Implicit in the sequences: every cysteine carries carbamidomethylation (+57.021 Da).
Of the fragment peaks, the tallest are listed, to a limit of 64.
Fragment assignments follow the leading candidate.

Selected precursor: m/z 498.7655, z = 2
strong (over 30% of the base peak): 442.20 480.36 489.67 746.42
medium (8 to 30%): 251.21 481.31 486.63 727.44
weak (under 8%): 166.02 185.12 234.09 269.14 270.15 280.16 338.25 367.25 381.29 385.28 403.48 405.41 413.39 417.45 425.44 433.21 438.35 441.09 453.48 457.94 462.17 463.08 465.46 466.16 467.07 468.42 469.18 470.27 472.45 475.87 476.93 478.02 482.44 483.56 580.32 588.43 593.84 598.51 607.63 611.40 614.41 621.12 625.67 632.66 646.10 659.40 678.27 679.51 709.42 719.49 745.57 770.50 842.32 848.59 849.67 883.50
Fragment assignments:
m/z 489.67: parent-H2O^2
m/z 746.42: y6
m/z 442.20: y7^2
m/z 251.21: b2
m/z 727.44: b6
m/z 270.15: y2
m/z 659.40: y5
m/z 709.42: b6-H2O
m/z 338.25: b3
m/z 580.32: b5-H2O
m/z 598.51: b5
m/z 883.50: y7
What it could be:
1. IHSFIEDK[+8.0142] (confidence 0.99)
Modified residues: a heavy SILAC label on K8; Bonds covered: 5 of 7; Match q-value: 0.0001; Source protein: Probable glycine dehydrogenase (decarboxylating) subunit 1 (gcvPA, A0A0H3KCX3); Position in protein: 230-237; Organism: Staphylococcus aureus; Neutral mass: 995.516 Da

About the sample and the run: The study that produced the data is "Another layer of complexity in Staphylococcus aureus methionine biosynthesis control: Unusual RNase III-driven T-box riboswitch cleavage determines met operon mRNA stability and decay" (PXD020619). The sample was taken from Staphylococcus aureus subsp. aureus str. Newman. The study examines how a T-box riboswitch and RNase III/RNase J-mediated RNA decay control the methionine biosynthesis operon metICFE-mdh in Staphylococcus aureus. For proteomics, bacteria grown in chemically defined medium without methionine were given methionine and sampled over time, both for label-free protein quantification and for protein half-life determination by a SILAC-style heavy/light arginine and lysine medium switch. The protease used was trypsin. Acquired with CID fragmentation. Fragment masses are of low resolution, good to about 0.5 m/z.